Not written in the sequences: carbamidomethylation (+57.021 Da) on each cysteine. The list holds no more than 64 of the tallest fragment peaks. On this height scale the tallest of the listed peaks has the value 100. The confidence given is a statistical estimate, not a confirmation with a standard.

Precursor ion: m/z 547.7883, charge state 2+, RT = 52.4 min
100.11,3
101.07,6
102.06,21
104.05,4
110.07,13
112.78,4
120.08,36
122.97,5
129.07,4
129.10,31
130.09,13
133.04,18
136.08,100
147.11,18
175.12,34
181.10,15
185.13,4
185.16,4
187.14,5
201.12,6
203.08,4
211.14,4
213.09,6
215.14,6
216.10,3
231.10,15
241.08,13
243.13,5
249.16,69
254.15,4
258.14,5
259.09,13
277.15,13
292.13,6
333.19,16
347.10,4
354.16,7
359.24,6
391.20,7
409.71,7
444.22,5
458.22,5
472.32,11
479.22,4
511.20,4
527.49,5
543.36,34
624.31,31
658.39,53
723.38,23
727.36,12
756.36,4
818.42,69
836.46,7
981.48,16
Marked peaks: y1 +R 175.12 | y3 +AL 359.24 | y4 +L 472.32 | y5 +A 543.36 | y6 +N[+0.9840] 658.39 | y7 +C 818.42 | y7²⁺ 409.71 | y8 +Y 981.48 | b2 +IY 277.15 | a2 249.16 | AL internal 185.13 | CN[+0.9840]A internal 347.10 | immonium C(cam) 133.04 | immonium Y 136.08
Best hit: IYCN[+0.9840]ALALR (firm, 99%)
Modified residues: deamidation on N4
Precursor mass error: +2.8 ppm
Share of listed intensity explained: 52%
Protein: DIS3-like exonuclease 2 (Dis3l2, Q8CI75)
Residues: 793-801
Observed mass: 1093.562 Da
Stretches of unproven order: A7-L8

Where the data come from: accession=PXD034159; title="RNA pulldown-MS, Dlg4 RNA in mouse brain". Species of origin: Mus musculus. Sample conditions: material: brain lysate; extract: RNA pulldown eluate (biotin elution). Proteins were cut into peptides with trypsin. The instrument was Q Exactive HF.